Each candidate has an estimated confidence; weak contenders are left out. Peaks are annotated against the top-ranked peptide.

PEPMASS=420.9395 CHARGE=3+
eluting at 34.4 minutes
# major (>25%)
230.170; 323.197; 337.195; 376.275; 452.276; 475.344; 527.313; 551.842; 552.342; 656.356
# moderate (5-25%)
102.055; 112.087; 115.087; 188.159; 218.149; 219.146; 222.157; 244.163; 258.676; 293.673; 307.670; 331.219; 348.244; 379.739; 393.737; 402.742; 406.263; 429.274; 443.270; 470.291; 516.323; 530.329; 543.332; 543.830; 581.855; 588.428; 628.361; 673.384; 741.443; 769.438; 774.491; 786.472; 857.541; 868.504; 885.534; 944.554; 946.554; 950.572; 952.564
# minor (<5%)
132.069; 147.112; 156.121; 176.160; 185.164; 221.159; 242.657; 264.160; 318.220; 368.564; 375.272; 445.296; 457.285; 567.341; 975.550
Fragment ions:
* 376.275 = y1
* 475.344 = y2
* 588.428 = y3
* 774.491 = y5
* 331.219 = b1
* 244.163 = b2++
* 673.384 = b4
* 337.195 = b4++
* 786.472 = b5
* 393.737 = b5++
* 885.534 = b6
* 443.270 = b6++
* 457.285 = y6-NH3++
* 470.291 = b2-NH3
* 527.313 = b3-NH3
* 264.160 = b3-NH3++
* 656.356 = b4-NH3
* 769.438 = b5-NH3
* 868.504 = b6-NH3
* 857.541 = a6
* 102.055 = Imm-E
* 112.087 = Imm-R-NH3
* 230.170 = whole tag
What it could be:
- [TMT6plex]-TRGELVK[TMT6plex] - probable
Monoisotopic mass: 1259.7967 Da
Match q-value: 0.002
From protein: 2-oxoglutarate dehydrogenase complex component E1 (OGDH, G1SHI9)
Residues: 635-641
Species: Oryctolagus cuniculus
Observed mass: 1259.797 Da

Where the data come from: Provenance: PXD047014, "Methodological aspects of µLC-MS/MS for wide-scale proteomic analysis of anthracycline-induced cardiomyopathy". The biological source of the sample is Oryctolagus cuniculus. Recorded for this sample: strain: New Zealand White; material: left ventricular myocardium; tmt channels: daunorubicin-treated and saline control, 3 animals each. Protein digestion was performed with trypsin. Instrument: Q Exactive (fragmentation by HCD).